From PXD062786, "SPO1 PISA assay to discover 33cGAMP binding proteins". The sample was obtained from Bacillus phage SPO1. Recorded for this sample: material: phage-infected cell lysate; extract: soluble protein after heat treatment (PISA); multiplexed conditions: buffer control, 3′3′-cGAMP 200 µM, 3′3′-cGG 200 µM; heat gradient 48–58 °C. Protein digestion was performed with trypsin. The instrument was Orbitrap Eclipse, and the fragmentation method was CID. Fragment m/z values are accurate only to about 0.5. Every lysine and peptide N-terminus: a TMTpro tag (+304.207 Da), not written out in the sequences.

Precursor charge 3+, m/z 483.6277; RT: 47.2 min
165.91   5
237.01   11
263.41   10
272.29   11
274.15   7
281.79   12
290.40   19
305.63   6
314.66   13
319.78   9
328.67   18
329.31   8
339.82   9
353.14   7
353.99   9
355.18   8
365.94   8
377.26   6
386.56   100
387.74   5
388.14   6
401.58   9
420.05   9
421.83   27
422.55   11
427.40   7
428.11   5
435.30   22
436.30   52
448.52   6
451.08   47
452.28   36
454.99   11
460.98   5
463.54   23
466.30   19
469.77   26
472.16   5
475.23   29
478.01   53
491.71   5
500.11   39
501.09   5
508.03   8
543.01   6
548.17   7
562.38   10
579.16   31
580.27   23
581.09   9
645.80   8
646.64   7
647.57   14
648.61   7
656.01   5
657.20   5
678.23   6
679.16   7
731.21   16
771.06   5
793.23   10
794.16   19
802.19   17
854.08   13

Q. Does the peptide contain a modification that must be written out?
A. No, none.

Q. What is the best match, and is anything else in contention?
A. HTIDVQK
Confidence: probable, 85%

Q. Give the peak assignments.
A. 272.29 (b(2)^2+), 290.40 (y(2)^2+), 328.67 (b(3)^2+), 339.82 (y(3)^2+), 386.56 (b(4)^2+), 451.08 (y(1)), 478.01 (p-H2O^3+), 500.11 (b(6)^2+), 562.38 (y(2)-NH3), 579.16 (y(2))